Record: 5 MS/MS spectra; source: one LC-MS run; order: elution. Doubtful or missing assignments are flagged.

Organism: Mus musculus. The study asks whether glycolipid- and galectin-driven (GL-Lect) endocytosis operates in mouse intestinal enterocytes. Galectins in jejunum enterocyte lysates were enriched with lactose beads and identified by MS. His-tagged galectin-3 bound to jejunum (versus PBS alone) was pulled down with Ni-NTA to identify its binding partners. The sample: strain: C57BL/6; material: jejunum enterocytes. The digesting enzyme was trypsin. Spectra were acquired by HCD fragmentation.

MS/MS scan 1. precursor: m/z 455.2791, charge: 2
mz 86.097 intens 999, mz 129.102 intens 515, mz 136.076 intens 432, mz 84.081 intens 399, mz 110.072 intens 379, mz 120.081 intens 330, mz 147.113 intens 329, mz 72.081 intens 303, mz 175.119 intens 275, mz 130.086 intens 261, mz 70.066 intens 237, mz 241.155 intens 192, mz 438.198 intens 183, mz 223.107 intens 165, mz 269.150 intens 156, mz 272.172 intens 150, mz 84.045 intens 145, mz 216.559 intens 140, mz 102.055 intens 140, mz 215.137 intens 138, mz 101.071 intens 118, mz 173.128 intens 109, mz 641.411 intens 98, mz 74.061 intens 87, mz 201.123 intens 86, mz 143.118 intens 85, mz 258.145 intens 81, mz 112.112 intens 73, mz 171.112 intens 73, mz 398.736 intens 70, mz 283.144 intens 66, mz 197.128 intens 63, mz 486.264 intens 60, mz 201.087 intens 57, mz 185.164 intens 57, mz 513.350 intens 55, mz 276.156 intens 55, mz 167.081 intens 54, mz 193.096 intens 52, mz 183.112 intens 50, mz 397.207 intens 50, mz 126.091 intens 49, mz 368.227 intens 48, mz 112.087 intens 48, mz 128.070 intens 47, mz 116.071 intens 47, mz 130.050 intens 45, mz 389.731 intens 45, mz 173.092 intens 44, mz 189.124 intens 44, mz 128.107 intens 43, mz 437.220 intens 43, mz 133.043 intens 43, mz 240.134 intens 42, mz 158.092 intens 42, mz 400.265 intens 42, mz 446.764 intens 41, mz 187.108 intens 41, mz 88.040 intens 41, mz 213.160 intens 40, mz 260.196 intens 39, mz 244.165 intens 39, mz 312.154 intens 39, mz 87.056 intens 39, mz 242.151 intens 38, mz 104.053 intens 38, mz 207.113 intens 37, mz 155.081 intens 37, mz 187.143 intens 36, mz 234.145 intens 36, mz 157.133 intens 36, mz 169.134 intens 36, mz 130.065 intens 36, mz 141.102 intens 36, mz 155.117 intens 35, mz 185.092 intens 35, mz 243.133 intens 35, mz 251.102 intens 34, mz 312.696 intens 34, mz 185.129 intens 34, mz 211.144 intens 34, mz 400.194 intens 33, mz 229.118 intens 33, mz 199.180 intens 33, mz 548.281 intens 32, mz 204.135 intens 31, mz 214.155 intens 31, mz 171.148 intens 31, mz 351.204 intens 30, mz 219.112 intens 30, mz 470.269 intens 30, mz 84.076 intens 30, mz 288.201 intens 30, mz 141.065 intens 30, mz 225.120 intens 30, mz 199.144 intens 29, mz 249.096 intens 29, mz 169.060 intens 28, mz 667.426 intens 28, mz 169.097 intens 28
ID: [+26.0157]-LEQLKPR
Assignment confidence: about even
Neutral mass: 908.544 Da
Peak labels:
| m/z | ion |
|---|---|
| 70.07 | immonium P |
| 84.05 | immonium E-H2O |
| 84.08 | immonium K-NH3 |
| 86.10 | immonium L/I |
| 101.07 | immonium Q |
| 102.06 | immonium E |
| 112.09 | immonium R-NH3 |
| 112.11 | a(1) |
| 158.09 | y(1)-NH3 |
| 175.12 | y(1) |
| 241.16 | a(2) |
| 269.15 | b(2) |
| 272.17 | y(2) |
| 312.70 | y(5)-NH3^2 |
| 368.23 | b(6)^2 |
| 397.21 | b(3) |
| 400.27 | y(3) |
| 446.76 | precursor-NH3^2 |
| 513.35 | y(4) |
| 641.41 | y(5) |

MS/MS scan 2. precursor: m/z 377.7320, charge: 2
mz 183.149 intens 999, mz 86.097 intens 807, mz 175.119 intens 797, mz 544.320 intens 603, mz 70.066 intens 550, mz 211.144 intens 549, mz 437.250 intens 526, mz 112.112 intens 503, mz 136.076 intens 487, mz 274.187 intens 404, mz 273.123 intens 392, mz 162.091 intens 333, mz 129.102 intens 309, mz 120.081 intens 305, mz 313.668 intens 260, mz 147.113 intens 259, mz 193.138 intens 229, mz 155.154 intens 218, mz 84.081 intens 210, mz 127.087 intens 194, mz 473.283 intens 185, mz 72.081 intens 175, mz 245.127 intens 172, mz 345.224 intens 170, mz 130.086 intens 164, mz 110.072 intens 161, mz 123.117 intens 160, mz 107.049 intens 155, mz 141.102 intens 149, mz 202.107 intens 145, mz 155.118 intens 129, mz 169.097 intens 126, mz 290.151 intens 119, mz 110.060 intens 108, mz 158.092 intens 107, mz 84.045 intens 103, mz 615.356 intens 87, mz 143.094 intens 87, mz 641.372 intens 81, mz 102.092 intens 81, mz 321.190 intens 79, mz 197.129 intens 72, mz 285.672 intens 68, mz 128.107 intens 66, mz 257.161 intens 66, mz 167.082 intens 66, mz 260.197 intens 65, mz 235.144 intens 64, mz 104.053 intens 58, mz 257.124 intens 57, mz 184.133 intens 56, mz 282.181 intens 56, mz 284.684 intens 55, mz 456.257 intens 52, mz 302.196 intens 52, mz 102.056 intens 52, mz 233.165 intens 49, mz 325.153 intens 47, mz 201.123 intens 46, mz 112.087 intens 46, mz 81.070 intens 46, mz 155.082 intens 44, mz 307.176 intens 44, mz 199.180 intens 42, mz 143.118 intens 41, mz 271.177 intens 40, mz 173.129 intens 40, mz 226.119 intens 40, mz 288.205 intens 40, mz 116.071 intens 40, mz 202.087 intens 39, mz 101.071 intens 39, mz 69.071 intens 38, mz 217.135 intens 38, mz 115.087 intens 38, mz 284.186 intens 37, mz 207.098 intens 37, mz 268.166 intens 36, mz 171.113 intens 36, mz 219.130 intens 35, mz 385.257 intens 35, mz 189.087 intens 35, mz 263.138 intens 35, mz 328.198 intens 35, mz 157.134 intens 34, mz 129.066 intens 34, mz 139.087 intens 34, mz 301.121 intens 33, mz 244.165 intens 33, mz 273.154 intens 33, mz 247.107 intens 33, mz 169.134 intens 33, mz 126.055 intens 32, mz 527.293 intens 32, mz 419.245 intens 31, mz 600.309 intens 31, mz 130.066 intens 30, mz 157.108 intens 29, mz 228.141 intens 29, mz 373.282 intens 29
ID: [+26.0157]-IAAQGIR
Assignment confidence: more likely than not
Neutral mass: 753.449 Da
Peak labels:
| m/z | ion |
|---|---|
| 84.05 | immonium Q-NH3 |
| 86.10 | immonium L/I |
| 101.07 | immonium Q |
| 112.09 | immonium R-NH3 |
| 112.11 | a(1) |
| 157.11 | y(1)-H2O |
| 158.09 | y(1)-NH3 |
| 175.12 | y(1) |
| 183.15 | a(2) |
| 211.14 | b(2) |
| 257.12 | internal AQG |
| 271.18 | y(2)-NH3 |
| 282.18 | b(3) |
| 288.21 | y(2) |
| 328.20 | y(3)-NH3 |
| 345.22 | y(3) |
| 456.26 | y(4)-NH3 |
| 473.28 | y(4) |
| 527.29 | y(5)-NH3 |
| 544.32 | y(5) |
| 615.36 | y(6) |

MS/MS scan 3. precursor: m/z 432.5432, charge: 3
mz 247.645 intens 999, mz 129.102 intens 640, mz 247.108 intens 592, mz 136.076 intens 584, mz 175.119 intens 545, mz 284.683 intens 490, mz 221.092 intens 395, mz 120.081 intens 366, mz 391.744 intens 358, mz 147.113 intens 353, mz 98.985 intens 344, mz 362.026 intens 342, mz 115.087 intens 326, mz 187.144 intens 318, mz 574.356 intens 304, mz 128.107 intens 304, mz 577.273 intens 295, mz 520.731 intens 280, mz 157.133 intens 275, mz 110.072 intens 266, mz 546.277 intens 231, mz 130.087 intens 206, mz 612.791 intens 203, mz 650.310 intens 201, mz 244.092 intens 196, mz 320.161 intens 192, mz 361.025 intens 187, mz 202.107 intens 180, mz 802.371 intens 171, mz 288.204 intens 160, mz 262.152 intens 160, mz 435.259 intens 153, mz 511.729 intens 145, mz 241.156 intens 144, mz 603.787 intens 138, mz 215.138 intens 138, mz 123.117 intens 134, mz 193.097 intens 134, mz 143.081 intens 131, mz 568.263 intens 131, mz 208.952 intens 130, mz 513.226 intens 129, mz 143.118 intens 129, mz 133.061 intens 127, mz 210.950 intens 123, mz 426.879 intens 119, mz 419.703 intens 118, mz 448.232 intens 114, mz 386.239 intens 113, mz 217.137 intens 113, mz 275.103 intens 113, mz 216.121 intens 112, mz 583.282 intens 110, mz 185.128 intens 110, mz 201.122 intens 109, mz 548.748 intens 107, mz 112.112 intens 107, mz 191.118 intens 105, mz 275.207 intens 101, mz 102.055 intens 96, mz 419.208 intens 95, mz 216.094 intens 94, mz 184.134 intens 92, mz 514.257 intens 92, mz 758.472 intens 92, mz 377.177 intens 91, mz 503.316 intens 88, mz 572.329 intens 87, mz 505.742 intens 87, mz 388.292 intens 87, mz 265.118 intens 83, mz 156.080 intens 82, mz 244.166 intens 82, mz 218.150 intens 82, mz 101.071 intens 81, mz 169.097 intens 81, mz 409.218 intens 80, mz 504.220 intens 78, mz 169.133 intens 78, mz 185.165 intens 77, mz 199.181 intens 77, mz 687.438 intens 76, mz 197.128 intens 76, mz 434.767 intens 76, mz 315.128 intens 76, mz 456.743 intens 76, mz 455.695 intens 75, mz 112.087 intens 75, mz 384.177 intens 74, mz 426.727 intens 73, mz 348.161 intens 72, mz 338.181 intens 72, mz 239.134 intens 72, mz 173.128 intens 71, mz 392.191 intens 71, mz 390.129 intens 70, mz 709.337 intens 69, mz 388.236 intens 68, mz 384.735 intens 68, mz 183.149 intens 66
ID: AAISDSVVEPAAK with a calcium ion in place of two protons (+37.947 Da); the site is not settled
Assignment confidence: highly likely
Neutral mass: 1294.608 Da
Peak labels:
| m/z | ion |
|---|---|
| 115.09 | a(2) |
| 129.10 | y(1)-H2O |
| 130.09 | y(1)-NH3 |
| 143.08 | b(2) |
| 147.11 | y(1) |
| 201.12 | y(2)-NH3 |
| 218.15 | y(2) |
| 386.24 | y(4) |
| 419.70 | y(8)^2 |
| 511.73 | y(10)-H2O^2 |
| 520.73 | y(10)^2 |
| 568.26 | y(11)-H2O^2 |
| 577.27 | y(11)^2 |
| 603.79 | y(12)-H2O^2 |
| 612.79 | y(12)^2 |

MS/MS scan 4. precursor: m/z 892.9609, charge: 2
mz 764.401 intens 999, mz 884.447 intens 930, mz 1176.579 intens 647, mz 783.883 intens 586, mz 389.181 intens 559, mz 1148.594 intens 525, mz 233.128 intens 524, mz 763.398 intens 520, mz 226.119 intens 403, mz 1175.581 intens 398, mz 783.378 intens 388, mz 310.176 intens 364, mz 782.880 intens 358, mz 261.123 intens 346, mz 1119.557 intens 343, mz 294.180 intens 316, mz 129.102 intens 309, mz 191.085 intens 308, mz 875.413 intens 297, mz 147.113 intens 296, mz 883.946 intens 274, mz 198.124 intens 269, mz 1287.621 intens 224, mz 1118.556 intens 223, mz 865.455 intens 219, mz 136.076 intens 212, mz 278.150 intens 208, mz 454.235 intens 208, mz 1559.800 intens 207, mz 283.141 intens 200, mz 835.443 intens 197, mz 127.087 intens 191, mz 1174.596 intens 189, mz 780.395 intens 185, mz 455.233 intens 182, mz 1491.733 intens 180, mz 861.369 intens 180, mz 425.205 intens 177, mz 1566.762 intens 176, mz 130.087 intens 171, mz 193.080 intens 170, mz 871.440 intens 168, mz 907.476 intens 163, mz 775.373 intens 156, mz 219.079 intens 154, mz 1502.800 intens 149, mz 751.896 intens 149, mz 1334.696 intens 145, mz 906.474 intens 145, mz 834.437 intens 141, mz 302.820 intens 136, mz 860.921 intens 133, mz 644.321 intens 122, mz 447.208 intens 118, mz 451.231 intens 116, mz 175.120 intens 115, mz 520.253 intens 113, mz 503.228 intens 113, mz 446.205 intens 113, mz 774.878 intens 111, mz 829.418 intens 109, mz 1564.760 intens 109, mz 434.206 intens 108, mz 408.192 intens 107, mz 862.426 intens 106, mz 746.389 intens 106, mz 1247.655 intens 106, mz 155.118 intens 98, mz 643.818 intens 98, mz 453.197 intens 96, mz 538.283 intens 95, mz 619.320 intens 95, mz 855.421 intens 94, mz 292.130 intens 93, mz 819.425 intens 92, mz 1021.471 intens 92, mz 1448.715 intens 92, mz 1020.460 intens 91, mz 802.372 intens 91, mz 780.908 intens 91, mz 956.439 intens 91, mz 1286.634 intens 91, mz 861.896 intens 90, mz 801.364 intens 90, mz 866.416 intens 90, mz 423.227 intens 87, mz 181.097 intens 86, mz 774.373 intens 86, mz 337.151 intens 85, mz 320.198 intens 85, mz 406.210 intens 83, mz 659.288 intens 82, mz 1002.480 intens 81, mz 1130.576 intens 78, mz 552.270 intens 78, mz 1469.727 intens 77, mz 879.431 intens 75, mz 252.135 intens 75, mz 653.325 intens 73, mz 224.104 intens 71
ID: [+26.0157]-QAGPASVPLRTEEEFK
Assignment confidence: highly likely
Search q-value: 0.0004 | Neutral mass: 1783.907 Da
Peak labels:
| m/z | ion |
|---|---|
| 127.09 | a(1) |
| 129.10 | y(1)-H2O |
| 130.09 | y(1)-NH3 |
| 147.11 | y(1) |
| 198.12 | a(2) |
| 226.12 | b(2) |
| 283.14 | b(3) |
| 294.18 | y(2) |
| 423.23 | y(3) |
| 434.21 | b(5)-NH3 |
| 451.23 | b(5) |
| 520.25 | b(6)-H2O |
| 552.27 | y(4) |
| 619.32 | b(7)-H2O |
| 746.39 | b(14)^2 |
| 751.90 | y(13)^2 |
| 780.40 | y(14)^2 |
| 883.95 | precursor-H2O^2 |
| 884.45 | precursor-NH3^2 |
| 1130.58 | y(9)-H2O |
| 1148.59 | y(9) |
| 1247.66 | y(10) |
| 1334.70 | y(11) |
| 1491.73 | b(14) |
| 1502.80 | y(13) |
| 1559.80 | y(14) |

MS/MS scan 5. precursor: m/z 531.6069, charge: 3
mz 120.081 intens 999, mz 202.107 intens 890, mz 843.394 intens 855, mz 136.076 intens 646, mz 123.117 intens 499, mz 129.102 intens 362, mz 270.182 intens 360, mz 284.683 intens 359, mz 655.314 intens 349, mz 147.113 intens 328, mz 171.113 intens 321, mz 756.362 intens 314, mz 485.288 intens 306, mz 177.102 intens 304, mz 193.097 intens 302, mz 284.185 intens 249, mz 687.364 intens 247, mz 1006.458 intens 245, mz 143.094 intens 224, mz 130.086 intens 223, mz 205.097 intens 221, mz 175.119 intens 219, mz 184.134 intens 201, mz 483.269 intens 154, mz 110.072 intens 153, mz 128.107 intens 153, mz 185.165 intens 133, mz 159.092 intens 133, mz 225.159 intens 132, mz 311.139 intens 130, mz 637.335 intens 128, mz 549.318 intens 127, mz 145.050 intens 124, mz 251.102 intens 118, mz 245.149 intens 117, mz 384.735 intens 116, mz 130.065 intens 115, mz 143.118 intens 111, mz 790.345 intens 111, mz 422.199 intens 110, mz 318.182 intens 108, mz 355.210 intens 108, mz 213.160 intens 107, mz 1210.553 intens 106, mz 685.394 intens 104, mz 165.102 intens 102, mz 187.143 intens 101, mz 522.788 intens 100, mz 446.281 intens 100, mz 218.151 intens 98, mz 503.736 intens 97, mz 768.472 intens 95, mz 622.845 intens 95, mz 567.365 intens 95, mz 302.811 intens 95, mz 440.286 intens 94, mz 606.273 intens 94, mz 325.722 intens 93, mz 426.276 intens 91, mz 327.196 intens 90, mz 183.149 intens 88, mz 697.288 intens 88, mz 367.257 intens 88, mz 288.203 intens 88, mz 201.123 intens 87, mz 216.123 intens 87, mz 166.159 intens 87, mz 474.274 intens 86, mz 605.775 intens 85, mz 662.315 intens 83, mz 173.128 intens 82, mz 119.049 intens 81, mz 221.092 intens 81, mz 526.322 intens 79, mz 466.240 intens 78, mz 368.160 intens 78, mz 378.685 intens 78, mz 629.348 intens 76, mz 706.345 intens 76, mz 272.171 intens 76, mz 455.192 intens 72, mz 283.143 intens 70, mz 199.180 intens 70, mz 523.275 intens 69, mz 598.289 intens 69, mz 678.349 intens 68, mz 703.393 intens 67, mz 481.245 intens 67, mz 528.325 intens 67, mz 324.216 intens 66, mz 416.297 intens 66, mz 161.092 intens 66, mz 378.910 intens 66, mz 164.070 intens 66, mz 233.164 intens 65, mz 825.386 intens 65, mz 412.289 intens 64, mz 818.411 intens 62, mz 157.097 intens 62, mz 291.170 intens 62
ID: unknown
Neutral mass: 1591.799 Da